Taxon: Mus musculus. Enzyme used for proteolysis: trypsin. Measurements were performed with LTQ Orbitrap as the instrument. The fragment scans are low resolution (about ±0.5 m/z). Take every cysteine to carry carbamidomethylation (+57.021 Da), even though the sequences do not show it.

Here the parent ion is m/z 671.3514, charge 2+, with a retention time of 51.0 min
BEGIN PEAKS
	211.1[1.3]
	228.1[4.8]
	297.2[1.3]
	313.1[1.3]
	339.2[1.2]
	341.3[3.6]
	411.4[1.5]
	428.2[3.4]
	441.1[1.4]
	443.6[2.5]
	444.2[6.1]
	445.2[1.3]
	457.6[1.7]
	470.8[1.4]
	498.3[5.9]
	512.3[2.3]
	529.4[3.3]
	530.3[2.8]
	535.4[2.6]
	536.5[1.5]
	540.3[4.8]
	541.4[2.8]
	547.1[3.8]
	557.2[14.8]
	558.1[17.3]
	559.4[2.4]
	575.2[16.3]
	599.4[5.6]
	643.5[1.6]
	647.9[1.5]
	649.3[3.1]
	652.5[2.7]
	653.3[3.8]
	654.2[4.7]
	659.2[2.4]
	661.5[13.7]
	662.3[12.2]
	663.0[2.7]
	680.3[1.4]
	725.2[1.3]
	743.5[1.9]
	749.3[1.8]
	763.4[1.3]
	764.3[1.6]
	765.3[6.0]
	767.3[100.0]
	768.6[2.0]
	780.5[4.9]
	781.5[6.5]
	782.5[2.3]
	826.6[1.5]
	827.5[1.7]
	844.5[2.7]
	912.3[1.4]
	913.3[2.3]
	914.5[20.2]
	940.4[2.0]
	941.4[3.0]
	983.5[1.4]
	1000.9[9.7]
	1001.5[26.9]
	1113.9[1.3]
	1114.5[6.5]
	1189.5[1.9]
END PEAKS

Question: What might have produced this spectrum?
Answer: LNISFPATGCQK[Label:13C(6)] [confident, 99%]

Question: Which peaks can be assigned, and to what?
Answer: y4 at 498.3; y5 at 599.4; y7 at 767.3; y8 at 914.5; y9 at 1001.5; y10 at 1114.5; b2 at 228.1; b3 at 341.3; b4 at 428.2; b5 at 575.2; b8 at 844.5; y6-NH3 at 653.3; b5-H2O at 557.2; y10++ or b5-NH3 at 558.1

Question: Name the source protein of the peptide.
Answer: Small ribosomal subunit protein eS6 (Rps6, P62754), residues 3 to 14.